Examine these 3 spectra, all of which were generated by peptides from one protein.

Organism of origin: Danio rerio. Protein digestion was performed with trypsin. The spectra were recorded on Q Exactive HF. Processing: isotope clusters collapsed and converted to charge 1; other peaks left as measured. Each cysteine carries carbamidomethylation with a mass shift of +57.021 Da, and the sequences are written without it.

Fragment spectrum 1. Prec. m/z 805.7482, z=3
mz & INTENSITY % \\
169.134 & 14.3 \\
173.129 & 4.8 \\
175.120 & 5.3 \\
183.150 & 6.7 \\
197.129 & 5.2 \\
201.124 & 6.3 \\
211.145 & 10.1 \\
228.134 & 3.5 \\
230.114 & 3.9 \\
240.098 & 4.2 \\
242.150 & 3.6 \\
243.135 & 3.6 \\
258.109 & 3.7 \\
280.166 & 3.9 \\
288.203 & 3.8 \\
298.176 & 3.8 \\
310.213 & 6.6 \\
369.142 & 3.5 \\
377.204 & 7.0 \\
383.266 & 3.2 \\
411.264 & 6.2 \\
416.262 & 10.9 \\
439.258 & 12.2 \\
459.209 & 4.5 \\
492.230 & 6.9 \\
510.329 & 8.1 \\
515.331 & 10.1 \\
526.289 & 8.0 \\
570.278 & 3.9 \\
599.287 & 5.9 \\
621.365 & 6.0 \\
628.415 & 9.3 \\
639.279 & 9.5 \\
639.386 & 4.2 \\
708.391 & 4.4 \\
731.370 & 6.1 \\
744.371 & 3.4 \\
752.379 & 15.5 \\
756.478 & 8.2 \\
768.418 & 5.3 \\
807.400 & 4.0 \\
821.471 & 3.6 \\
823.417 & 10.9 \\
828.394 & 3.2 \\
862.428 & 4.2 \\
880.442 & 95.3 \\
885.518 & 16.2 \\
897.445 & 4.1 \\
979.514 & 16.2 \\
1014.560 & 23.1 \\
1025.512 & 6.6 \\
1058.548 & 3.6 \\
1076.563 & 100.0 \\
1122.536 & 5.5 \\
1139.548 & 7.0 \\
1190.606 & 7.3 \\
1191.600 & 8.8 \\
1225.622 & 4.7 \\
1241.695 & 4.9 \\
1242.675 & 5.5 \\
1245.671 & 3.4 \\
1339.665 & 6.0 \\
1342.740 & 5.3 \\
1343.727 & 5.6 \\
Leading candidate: LSPLVESIEEQNPVGAIFDTEK (prob. 99%)
Peak assignments:
- y10, 1076.563
- y8, 880.442
- y9, 979.514
- y6, 752.379
- int(PV-CO), 169.134
- int(PLVE), 439.258
- y7, 823.417
- int(PL), 211.145
- y11 13C, 1191.600
- b5, 510.329
- int(PLVES), 526.289
- y11, 1190.606
- y3, 377.204
- y4, 492.230
- int(PL-CO), 183.150
- int(PLV), 310.213
- b2, 201.124
- b4, 411.264
- b6-H2O, 621.365
- b12, 1339.665
- int(PV), 197.129
- a2, 173.129
- b11, 1225.622
- int(ESIE), 459.209
- b7-H2O, 708.391
- y8-H2O, 862.428
- int(EQ-H2O), 240.098
- int(EQ-CO), 230.114
- b3-H2O, 280.166
- b3, 298.176
- int(EQ), 258.109
- y10-H2O, 1058.548
- b8-H2O, 821.471
- int(IE), 243.135
- int(GAI), 242.150
- int(VGA), 228.134
- a4, 383.266

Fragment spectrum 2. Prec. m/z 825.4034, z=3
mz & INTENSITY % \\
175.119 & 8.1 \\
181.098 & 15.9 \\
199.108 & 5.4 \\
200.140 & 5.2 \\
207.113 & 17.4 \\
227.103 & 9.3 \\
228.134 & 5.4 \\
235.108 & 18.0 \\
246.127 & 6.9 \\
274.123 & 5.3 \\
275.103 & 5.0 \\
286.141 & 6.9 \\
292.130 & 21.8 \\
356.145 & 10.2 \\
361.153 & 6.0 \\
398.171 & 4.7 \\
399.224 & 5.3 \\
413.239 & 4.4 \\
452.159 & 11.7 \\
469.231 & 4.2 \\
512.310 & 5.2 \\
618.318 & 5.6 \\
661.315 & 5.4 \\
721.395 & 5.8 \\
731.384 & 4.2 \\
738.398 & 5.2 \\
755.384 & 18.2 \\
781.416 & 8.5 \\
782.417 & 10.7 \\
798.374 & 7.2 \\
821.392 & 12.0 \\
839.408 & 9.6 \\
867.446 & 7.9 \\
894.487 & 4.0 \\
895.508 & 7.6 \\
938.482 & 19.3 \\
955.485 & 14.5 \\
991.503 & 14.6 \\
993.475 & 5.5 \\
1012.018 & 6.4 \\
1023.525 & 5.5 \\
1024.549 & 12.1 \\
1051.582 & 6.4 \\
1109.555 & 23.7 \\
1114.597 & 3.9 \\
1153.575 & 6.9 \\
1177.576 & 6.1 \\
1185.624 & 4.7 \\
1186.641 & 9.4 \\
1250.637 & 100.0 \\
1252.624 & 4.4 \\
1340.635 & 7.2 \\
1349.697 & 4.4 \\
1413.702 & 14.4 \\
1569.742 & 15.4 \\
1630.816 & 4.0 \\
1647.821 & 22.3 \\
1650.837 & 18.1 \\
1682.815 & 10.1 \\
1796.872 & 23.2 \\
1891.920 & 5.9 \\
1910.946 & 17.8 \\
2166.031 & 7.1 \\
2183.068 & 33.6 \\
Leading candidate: YQCIINLTQYADHVHQLSDR (prob. 99%)
Peak assignments:
- y18, 2183.068
- y15, 1796.872
- b2, 292.130
- y6, 755.384
- y13, 1569.742
- y8, 991.503
- y16 2+, 955.485
- b3, 452.159
- y14, 1682.815
- y1, 175.119
- y11, 1340.635
- y18-NH3, 2166.031
- y17 2+, 1012.018
- y10, 1177.576
- y16-H2O, 1891.920
- y5, 618.318
- b5-NH3, 661.315
- b2-H2O, 274.123
- b2-NH3, 275.103

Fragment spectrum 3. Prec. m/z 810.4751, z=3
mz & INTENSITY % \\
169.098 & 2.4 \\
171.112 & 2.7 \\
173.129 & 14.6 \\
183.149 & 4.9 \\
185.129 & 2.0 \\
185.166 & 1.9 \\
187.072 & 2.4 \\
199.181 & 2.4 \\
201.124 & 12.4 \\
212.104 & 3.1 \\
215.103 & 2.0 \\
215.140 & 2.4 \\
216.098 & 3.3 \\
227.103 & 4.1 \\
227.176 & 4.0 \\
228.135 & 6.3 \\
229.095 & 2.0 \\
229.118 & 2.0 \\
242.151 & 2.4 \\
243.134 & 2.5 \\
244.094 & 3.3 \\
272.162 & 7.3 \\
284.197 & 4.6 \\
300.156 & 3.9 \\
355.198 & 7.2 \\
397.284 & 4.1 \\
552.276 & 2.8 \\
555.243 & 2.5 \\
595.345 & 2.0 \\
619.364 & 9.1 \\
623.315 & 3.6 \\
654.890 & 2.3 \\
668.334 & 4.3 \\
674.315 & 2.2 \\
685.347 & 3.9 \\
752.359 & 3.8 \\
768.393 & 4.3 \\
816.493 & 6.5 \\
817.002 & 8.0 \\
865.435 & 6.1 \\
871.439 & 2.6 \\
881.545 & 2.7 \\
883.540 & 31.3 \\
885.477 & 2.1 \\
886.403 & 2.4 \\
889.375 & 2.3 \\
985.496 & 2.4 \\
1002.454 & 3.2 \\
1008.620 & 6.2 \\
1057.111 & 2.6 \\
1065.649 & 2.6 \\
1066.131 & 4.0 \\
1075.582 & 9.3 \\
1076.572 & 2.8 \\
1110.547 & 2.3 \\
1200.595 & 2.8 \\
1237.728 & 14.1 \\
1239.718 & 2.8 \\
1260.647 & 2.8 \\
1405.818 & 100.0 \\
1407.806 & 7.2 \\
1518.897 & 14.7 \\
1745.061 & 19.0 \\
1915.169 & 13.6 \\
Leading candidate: ADLNTGLLLLPAPEKPITVQGLR (prob. 99%)
Peak assignments:
- y13, 1405.818
- y8, 883.540
- y16, 1745.061
- y14, 1518.897
- int(TV-CO), 173.129
- y11, 1237.728
- y18, 1915.169
- int(TV), 201.124
- y11 2+, 619.364
- y15 2+ 13C, 817.002
- a3, 272.162
- int(PEK), 355.198
- y15 2+, 816.493
- int(LN), 228.135
- y19 2+, 1008.620
- int(GLL), 284.197
- b7-NH3, 668.334
- int(PE), 227.103
- int(GLLL), 397.284
- int(LL), 227.176
- b7, 685.347
- b3, 300.156
- int(NT), 216.098
- int(GL), 171.112
- y20-NH3 2+, 1057.111
- y20 2+, 1065.649
- b6-NH3, 555.243
- int(LL-CO), 199.181
- int(PA), 169.098
- b2, 187.072
- int(IT), 215.140
- y12 2+, 654.890
- int(DL), 229.118

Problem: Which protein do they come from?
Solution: Desmoplakin-B (dspb, A0A8M9PQ61).